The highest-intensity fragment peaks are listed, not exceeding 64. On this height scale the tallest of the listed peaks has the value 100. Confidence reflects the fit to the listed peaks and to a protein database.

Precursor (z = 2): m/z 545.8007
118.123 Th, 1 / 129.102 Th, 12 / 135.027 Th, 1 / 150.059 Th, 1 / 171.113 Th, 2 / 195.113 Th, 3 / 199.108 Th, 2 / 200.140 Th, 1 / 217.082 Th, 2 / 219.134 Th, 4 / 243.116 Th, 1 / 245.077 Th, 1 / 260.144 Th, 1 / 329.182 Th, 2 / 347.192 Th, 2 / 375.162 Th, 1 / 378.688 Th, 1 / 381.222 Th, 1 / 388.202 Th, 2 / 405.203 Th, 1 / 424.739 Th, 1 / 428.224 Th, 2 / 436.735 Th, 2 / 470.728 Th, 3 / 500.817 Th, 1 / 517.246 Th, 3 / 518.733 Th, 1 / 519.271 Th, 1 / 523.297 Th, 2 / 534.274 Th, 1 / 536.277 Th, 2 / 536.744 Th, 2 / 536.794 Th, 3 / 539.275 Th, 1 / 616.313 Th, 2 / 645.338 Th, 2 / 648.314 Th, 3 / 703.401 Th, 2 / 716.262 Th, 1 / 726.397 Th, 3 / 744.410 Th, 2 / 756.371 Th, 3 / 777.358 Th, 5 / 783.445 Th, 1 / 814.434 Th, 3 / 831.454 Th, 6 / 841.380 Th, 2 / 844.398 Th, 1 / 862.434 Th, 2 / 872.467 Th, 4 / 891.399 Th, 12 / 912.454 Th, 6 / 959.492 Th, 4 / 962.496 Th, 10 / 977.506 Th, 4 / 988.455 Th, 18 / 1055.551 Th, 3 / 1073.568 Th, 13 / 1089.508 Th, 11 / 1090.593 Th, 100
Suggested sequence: KMQEKVQSI
How sure: 99%
Molecular formula: C46H83N13O15S; Calculated mass: 1089.5852 Da; Precursor mass error: +1.5 ppm; Bonds covered: 8 of 8; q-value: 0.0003; Precursor neutral mass: 1089.587 Da
Fragment annotation: y2 (219.134), y3 (347.192), y6 (703.401), y7 (831.454), y8 (962.496), b2 (260.144), b3 (388.202), b4 (517.246), b5 (645.338), b6 (744.410), b7 (872.467), b7 2+ (436.735), b8 (959.492), y3-H2O (329.182), y7-NH3 (814.434), b2-NH3 (243.116), b6-H2O (726.397), b7-NH3 2+ (428.224), prec-H2O 2+ (536.794), prec (1090.593)
Looks chimeric with: TPNEERNVM (2+, m/z 545.25): y1 (150.059), b2 (199.108), y4 (519.271), y5 (648.314), y6 (777.358), b7 (841.380), y7 (891.399), y8 (988.455)

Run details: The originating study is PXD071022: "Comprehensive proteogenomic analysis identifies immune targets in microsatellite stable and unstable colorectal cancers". Species of origin: Homo sapiens. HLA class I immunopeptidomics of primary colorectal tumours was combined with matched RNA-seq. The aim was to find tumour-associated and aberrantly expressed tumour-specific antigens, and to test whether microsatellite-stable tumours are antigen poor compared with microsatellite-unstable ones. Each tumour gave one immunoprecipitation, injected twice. A protease was not used on the sample before the peptides were measured. The spectra were recorded on Orbitrap Ascend.